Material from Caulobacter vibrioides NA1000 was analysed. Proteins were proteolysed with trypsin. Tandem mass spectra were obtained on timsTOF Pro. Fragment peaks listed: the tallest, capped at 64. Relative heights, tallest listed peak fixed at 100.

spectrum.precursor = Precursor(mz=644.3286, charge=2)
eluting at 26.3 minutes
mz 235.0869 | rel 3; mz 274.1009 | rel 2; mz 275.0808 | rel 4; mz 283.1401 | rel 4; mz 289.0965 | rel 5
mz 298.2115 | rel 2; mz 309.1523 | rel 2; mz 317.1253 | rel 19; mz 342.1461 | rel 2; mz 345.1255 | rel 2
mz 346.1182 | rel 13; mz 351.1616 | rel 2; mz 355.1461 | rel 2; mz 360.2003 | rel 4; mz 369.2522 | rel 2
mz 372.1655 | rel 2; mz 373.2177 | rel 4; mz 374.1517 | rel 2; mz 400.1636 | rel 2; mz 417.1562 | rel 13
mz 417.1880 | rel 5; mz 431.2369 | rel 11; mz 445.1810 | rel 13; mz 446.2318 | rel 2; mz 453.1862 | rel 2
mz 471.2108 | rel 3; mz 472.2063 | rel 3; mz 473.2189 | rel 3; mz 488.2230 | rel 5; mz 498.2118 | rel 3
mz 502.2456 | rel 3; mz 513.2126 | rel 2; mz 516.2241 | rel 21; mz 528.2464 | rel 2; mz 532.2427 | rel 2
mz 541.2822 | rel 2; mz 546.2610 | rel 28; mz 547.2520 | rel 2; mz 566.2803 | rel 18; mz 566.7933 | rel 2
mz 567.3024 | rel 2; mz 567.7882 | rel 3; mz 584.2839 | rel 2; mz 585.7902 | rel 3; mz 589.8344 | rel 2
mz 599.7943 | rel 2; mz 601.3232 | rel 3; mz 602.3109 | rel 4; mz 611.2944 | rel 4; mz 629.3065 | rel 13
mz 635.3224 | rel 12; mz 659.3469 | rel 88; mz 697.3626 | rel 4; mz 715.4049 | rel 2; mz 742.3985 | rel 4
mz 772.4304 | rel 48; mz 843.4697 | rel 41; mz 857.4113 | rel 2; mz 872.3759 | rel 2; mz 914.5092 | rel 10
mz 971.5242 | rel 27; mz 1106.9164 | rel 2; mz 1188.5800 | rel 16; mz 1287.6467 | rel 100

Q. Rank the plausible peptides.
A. VGC(+57.02)GAAILDAQGR (prob. 0.99)

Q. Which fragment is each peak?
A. y3 = 360.2003; y4 = 431.2369; y5 = 546.2610; y6 = 659.3469; y7 = 772.4304; y8 = 843.4697; y9 = 914.5092; y10 = 971.5242; y11(2+) = 566.2803; y12 = 1188.5800; b3 = 317.1253; b4 = 374.1517; b5 = 445.1810; b6 = 516.2241; b7 = 629.3065; b8 = 742.3985; b9 = 857.4113; y5-18 = 528.2464; y12-18(2+) = 585.7902; b6-18 = 498.2118; b7-18 = 611.2944; a5 = 417.1880; parent-18(2+) = 635.3224; parent = 1287.6467; internal-GC(+57.02)G = 275.0808; internal-C(+57.02)GA = 289.0965; internal-AIL = 298.2115; internal-GC(+57.02)GA = 346.1182; internal-AAIL = 369.2522

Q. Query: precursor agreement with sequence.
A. +2.0 ppm, based on a calculated m/z of 644.3273.

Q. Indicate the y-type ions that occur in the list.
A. y3, y4, y5, y6, y7, y8, y9, y10, y11 and y12.